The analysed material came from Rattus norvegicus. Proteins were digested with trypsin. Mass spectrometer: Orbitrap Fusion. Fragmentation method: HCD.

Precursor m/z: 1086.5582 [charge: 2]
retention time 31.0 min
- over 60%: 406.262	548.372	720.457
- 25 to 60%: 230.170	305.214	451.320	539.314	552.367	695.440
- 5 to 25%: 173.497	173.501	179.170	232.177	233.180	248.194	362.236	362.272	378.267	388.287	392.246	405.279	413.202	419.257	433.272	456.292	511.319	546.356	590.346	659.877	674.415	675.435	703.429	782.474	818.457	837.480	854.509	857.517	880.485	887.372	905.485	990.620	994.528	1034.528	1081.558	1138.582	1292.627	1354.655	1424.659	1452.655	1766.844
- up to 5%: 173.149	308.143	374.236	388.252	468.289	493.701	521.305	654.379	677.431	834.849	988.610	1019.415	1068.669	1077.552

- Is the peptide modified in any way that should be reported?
  Yes: a TMTpro tag on the N-terminus, carbamidomethylation on C11 and a TMTpro tag on K15.

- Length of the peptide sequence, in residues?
  15 amino acid residues.

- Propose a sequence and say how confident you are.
  [TMTpro]-TPSLDSEGSNC[Carbamidomethyl]PATK[TMTpro]
How sure: firm, 99%

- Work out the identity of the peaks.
  406.26: b1, 720.46: y4, 451.32: y1, 305.21: tag ion, 552.37: y2, 818.46: b5, 378.27: a1, 1138.58: y8, 880.49: y5, 1354.66: y10, 590.35: b3, 994.53: y6, 1452.66: b11, 1292.63: b10, 905.49: b6, 1766.84: y14, 703.43: b4, 1034.53: b7, 413.20: int. PSLD, 1081.56: y7, 675.44: a4, 1424.66: a11, 1077.55: parent-H2O^2

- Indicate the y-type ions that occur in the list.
  y1, y2, y4, y5, y6, y7, y8, y10 and y14.

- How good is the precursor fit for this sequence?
  Calculated m/z 1086.5585 implies an error of -0.3 ppm.